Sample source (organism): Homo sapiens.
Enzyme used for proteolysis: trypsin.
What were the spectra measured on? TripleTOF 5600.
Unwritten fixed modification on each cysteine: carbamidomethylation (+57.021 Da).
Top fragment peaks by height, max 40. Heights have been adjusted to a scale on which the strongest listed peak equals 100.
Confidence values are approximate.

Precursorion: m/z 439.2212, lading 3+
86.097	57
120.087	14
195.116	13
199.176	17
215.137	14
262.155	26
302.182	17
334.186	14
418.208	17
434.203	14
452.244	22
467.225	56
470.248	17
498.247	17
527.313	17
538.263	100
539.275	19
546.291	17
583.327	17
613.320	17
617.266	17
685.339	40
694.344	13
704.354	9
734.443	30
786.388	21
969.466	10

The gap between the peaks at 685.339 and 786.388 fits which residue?
The gap equals 101.049 and corresponds to threonine (T), which has a residue mass of 101.048.

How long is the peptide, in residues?
It has 11 residues.

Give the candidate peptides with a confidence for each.
LTSDLTFAYER
Reliability: secure, 99%

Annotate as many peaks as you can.
imm(L/I) (86.10), b2 (215.14), y3 (467.23), y4 (538.26), b6-H2O (613.32), y5 (685.34), y6 (786.39)

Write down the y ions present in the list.
y3, y4, y5 and y6.